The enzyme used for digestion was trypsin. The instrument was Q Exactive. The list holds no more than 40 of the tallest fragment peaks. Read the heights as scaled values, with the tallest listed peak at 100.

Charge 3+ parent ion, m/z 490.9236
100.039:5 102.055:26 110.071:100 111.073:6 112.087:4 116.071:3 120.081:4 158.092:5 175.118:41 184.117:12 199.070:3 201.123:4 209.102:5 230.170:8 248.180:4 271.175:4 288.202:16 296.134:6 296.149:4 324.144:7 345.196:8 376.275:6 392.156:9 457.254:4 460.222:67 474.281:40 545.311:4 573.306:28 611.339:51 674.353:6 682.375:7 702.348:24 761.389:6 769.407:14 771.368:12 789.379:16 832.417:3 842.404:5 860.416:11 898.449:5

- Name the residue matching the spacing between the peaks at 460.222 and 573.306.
  Observed 113.084, residue mass 113.084, matched to leucine or isoleucine (L/I).

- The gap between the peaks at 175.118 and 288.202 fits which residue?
  The spacing of 113.084 matches leucine or isoleucine (L/I), whose residue mass is 113.084.

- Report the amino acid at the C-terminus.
  R (arginine).

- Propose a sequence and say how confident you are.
  (tmt)-DDIESAHWLR
Est. probability: 0.99

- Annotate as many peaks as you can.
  {"immonium E": 102.055, "immonium H": 110.071, "immonium H iso1": 111.073, "immonium R-17": 112.087, "y1-17": 158.092, "y1": 175.118, "int AH": 209.102, "whole tag": 230.170, "y2-17": 271.175, "y2": 288.202, "int SAH": 296.134, "int HW-28": 296.149, "int HW": 324.144, "b1": 345.196, "y3-17": 457.254, "b2": 460.222, "y3": 474.281, "a3": 545.311, "b3": 573.306, "y4": 611.339, "a4": 674.353, "y5": 682.375, "b4": 702.348, "a5": 761.389, "y6": 769.407, "b5-18": 771.368, "b5": 789.379, "a6": 832.417, "b6-18": 842.404, "b6": 860.416, "y7": 898.449}

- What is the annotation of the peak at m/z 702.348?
  mz=702.348; ion=b4; description=the first 4 residues (DDIE), charge 1+

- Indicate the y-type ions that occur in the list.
  y1, y2, y3, y4, y5, y6 and y7.